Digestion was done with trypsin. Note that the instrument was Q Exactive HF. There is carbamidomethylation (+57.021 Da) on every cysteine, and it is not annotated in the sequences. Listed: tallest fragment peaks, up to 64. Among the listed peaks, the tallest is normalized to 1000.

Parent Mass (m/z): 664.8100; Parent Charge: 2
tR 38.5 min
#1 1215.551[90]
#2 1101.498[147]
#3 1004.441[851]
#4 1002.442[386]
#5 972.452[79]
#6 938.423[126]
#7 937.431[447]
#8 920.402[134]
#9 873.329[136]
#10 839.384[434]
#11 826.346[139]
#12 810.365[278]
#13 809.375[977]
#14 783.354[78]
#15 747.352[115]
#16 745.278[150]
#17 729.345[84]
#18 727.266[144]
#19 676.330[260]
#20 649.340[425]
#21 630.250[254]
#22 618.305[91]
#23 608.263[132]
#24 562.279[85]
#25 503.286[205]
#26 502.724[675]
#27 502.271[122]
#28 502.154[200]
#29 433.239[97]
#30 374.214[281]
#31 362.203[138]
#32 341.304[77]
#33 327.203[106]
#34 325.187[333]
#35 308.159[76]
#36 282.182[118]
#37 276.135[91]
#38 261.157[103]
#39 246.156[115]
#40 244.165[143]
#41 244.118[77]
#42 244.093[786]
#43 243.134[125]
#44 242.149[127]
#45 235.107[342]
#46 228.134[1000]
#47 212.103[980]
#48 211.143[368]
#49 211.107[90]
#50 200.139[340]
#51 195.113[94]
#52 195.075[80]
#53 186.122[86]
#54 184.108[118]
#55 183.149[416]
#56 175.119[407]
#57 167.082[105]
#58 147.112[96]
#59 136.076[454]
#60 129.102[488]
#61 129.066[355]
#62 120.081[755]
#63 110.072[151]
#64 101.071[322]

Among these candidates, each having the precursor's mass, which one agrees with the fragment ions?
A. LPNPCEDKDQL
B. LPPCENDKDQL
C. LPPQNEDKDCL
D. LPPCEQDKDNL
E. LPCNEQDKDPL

Option A. Number of matched b and y ions: 10 for A, 6 for B, 3 for C, 3 for D and 3 for E.

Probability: 99%
Fragment assignments:
101.071,immonium Q
183.149,a(2)
211.143,b(2)
242.149,y(2)-H2O
243.134,y(2)-NH3
308.159,b(3)-NH3
325.187,b(3)
502.724,y(8)^2
503.286,y(4)
608.263,y(10)^2
618.305,y(5)
729.345,y(6)-H2O
747.352,y(6)
826.346,b(7)
1004.441,y(8)
1215.551,y(10)